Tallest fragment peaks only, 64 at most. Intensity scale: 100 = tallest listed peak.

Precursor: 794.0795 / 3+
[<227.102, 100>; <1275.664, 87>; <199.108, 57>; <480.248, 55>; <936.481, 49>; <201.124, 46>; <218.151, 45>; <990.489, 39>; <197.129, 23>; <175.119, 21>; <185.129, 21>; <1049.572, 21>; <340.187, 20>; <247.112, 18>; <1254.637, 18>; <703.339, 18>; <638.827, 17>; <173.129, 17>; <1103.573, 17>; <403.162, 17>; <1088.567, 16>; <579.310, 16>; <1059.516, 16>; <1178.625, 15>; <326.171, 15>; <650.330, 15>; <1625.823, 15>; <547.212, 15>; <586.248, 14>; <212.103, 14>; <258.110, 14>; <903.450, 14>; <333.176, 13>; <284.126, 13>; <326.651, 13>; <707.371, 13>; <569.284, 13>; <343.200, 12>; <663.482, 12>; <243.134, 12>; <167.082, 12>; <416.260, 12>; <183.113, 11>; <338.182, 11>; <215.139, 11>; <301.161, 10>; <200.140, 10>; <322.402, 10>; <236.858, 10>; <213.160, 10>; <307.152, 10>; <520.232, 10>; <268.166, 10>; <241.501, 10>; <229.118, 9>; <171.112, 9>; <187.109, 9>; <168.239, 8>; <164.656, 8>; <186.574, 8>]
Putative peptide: GSQ[Deamidated]QYRALTVPELTQQVFDAK, toss-up or GSQQ[Deamidated]YRALTVPELTQQVFDAK, long shot or GSQQYRALTVPELTQQVFDAK via the M+1 peak, long shot
Species: Homo sapiens
Peak labels (best match): 200.140 is y2-H2O, 201.124 is y2-NH3, 218.151 is y2, 326.171 is int. VPE, 333.176 is y3, 340.187 is int. PEL, 343.200 is int. LTQ, 480.248 is y4, 547.212 is b5-H2O, 579.310 is y5, 707.371 is y6, 936.481 is y8, 1049.572 is y9, 1178.625 is y10, 1275.664 is y11

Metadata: The sample material stems from Homo sapiens. Experimental condition: material: colon mucosa biopsy (sigmoid); clinical group: ulcerative colitis (non-inflamed tissue); method: nanoLC C18, Q Exactive Plus, positive DDA, label-free. Enzymatic digestion was performed using trypsin. Fragmentation by HCD.